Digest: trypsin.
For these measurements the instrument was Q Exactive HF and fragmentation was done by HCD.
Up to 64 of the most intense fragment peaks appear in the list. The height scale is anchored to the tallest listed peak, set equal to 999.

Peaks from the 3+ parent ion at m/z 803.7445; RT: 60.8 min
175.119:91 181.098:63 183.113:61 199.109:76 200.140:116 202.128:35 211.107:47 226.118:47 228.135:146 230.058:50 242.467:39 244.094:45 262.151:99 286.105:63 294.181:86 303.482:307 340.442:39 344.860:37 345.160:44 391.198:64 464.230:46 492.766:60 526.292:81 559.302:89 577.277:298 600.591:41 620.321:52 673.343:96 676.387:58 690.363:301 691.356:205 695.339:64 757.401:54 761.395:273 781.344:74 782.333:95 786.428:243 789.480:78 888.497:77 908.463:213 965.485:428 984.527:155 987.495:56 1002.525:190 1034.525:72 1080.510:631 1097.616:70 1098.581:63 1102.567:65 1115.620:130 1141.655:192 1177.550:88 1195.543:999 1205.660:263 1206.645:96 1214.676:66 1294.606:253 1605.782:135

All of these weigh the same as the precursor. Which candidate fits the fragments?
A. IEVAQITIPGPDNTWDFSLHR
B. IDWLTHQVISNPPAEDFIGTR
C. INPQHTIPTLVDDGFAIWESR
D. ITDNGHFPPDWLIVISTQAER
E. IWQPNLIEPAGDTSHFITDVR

INPQHTIPTLVDDGFAIWESR, listed as C.

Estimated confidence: almost certain
Fragment annotation: 175.119: y1, 181.098: internal PT-H2O, 199.109: internal PT, 200.140: a2, 211.107: b2-NH3, 226.118: internal PQ, 228.135: b2, 262.151: y2, 391.198: y3, 492.766: b9-H2O++, 526.292: internal PTLVD, 577.277: y4, 673.343: b6-H2O, 690.363: y5, 691.356: b6, 695.339: y12-H2O++, 761.395: y6, 786.428: b7-H2O, 908.463: y7, 965.485: y8, 984.527: b9-H2O, 1002.525: b9, 1034.525: y18-NH3++, 1080.510: y9, 1097.616: b10-H2O, 1098.581: b10-NH3, 1115.620: b10, 1177.550: y10-H2O, 1195.543: y10, 1214.676: b11, 1294.606: y11, 1605.782: y14